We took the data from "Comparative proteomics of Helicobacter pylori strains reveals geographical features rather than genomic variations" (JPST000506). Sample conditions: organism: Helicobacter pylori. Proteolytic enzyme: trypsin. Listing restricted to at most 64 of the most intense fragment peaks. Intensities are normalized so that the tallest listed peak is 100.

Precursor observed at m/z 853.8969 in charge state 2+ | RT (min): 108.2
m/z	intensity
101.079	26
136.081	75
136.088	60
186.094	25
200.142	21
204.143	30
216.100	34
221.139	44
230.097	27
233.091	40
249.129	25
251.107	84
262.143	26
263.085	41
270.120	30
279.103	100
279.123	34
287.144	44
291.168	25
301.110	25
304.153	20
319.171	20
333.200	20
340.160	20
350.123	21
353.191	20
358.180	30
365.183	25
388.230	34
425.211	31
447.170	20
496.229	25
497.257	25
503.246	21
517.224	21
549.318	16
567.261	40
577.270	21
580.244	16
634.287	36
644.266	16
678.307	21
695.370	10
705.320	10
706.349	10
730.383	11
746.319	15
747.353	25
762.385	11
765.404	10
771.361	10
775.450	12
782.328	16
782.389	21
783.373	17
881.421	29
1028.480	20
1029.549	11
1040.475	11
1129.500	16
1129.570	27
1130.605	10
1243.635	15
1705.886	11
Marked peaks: {"y3": 291.17, "y4": 388.23, "y5": 503.25, "y6": 634.29, "y7": 747.35, "b2": 263.09, "b7": 746.32, "y11-17": 1129.50}
Best candidate: MMGLQNADVIMDPSGK - highly likely, 90%
PTMs: none
Calculated monoisotopic mass: 1705.7837 Da
Precursor error: -2.6 ppm
Intensity explained: 13%
Backbone bonds with an ion: 7 of 15
Neutral mass: 1705.779 Da